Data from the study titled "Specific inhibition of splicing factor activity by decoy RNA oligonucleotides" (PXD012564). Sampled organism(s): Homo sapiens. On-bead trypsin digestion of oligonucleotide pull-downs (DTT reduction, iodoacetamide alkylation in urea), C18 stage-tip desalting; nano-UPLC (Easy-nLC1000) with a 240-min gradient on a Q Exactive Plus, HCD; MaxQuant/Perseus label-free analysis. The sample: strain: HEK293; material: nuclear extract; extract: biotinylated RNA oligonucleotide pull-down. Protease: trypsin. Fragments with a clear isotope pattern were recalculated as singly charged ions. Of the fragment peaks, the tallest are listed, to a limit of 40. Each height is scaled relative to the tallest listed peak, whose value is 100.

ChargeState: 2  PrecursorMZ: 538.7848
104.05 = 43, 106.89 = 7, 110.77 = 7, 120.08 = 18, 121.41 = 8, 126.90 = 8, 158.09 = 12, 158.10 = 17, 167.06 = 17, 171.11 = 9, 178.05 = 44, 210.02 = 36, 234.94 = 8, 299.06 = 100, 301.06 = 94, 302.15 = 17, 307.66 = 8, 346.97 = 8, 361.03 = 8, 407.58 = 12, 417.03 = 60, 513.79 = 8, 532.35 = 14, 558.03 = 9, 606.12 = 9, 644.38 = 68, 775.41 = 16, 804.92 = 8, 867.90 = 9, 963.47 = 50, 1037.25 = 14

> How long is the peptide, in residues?
9 residues in total.

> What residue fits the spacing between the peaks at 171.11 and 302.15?
Subtraction gives 131.04, which matches the residue mass of methionine (M) (131.04).

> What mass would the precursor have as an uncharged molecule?
M = (m/z − 1.00728) × 2 = 1075.555 Da.

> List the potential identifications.
LGMMPLWTK
Certainty: almost certain, 99%

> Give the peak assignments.
imm(M) (104.05), b2 (171.11), b3 (302.15), y5 (644.38), y6 (775.41), y8 (963.47)

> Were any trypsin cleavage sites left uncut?
No site was missed.

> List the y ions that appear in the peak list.
y5, y6 and y8.